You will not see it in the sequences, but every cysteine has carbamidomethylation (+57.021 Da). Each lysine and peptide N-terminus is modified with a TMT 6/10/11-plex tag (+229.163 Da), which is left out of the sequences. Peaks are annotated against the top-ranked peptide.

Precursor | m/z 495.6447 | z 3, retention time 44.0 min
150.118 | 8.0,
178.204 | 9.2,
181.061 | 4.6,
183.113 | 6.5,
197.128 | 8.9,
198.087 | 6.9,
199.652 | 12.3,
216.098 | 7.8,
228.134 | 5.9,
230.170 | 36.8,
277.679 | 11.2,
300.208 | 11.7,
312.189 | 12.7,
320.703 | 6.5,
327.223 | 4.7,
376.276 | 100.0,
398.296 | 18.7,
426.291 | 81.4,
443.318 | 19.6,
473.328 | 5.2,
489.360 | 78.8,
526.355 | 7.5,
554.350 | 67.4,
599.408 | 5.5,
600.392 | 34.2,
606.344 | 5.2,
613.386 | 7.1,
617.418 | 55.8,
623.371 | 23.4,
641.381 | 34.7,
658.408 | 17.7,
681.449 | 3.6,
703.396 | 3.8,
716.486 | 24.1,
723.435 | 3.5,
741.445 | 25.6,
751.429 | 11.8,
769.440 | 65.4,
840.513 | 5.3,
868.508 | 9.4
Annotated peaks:
y1 +K 376.276
y2 +L 489.360
y3 +Q 617.418
y4 +V 716.486
b1 +P 327.223
b2 +V 426.291
b3 +Q 554.350
b4 +S 641.381
b5 +Q 769.440
b6 +V 868.508
y3-H2O 599.408
y3-NH3 600.392
b4-H2O 623.371
b5-H2O 751.429
a2 398.296
a3 526.355
a4 613.386
a5 741.445
a6 840.513
int QS-H2O 198.087
int QS 216.098
int VQ 228.134
intact tag 230.170
Best match: PVQSQVQLK (secure)
Modifications: only the fixed ones | Backbone bonds with an ion: 8 of 8 | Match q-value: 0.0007 | Source protein: Ornithine transcarbamylase, mitochondrial (Otc, P11725) | Precursor neutral mass: 1483.912 Da | Order not shown by the fragments: none

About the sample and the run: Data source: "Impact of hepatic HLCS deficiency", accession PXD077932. This one is from Mus musculus. Sample details: run type: fraction series; material: liver; genotype: Hlcs floxed; time: 24 h fasted; tmt mix: eGFP-injected control and iCre-injected Hlcs liver knockout; fraction: 7. Protein digestion was performed with trypsin. Fragmentation by HCD; spectra measured on Orbitrap Fusion Lumos.